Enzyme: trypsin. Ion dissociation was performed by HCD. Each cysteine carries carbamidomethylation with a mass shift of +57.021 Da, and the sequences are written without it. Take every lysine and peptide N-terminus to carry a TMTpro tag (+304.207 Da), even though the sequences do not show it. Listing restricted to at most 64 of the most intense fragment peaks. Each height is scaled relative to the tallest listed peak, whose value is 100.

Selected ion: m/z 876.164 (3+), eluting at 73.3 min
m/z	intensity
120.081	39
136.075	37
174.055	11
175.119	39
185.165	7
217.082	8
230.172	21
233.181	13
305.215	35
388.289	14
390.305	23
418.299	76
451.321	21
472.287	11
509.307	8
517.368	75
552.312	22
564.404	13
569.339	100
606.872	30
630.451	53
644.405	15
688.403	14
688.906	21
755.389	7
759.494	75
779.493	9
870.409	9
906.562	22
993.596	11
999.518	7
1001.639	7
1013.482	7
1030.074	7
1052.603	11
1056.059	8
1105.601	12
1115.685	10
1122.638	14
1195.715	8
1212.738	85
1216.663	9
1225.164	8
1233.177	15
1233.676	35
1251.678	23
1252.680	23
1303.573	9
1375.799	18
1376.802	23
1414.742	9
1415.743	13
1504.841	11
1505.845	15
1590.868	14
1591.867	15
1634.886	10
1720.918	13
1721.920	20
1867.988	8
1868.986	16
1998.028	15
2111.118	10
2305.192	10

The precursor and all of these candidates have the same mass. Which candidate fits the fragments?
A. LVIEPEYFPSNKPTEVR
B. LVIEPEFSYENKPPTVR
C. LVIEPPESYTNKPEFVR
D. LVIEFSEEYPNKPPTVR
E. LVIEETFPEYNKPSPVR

LVIEFSEEYPNKPPTVR, labeled D. Totals of matched b and y ions: 6 for A, 10 for B, 6 for C, 21 for D and 6 for E.

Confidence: very high, 99%
What each peak is: F immonium at 120.081; Y immonium at 136.075; y1 at 175.119; SE internal at 217.082; intact tag at 305.215; a1 at 390.305; b1 at 418.299; y4 at 472.287; b2 at 517.368; y5-NH3 at 552.312; y5 at 569.339; y8^2+ at 606.872; b3 at 630.451; PNK internal at 644.405; y9^2+ at 688.403; y9^2+ M+1 at 688.906; b4 at 759.494; b5 at 906.562; b6 at 993.596; y6 at 1001.639; y7 at 1115.685; b7 at 1122.638; y8-NH3 at 1195.715; y8 at 1212.738; b8-H2O at 1233.676; b8 at 1251.678; b8 M+1 at 1252.680; y9 at 1375.799; y9 M+1 at 1376.802; b9 at 1414.742; b9 M+1 at 1415.743; y10 at 1504.841; y10 M+1 at 1505.845; y12 at 1720.918; y12 M+1 at 1721.920; y13 at 1867.988; y13 M+1 at 1868.986